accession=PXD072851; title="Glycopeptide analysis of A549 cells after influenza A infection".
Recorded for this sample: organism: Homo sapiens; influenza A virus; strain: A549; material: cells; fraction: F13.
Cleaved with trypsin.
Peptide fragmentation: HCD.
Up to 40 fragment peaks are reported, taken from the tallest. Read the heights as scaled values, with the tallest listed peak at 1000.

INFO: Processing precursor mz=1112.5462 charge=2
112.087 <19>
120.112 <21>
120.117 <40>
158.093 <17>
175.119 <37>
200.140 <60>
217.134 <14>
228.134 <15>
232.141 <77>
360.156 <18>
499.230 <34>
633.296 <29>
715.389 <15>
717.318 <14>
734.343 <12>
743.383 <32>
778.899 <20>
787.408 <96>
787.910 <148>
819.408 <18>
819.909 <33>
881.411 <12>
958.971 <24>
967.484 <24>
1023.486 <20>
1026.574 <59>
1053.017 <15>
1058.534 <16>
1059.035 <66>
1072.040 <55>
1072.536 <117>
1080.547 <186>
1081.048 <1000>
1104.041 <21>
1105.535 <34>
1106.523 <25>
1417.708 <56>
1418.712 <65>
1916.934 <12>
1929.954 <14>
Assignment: NLPFDRPTIM[Oxidation]AAFTGNTEGR
How sure: very likely
Modifications: oxidation on M10 | Theoretical neutral mass: 2223.0743 Da | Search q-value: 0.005 | Taxon: Influenza A
What each peak is: 175.119 is y1; 232.141 is y2; 633.296 is y6; 734.343 is y7; 881.411 is y8; 1023.486 is y10; 819.408 is y15++; 228.134 is b2; 743.383 is b6; 158.093 is y1-NH3; 717.318 is y7-NH3; 1106.523 is y11-CH4SO; 1417.708 is y14-CH4SO; 787.408 is y15-CH4SO++; 200.140 is a2; 715.389 is a6; 1080.547 is parent-CH4SO++; 1104.041 is parent-NH3++; 112.087 is immonium R-NH3; 787.910 is y15-CH4SO++ isotope; 819.909 is y15++ isotope; 1418.712 is y14-CH4SO isotope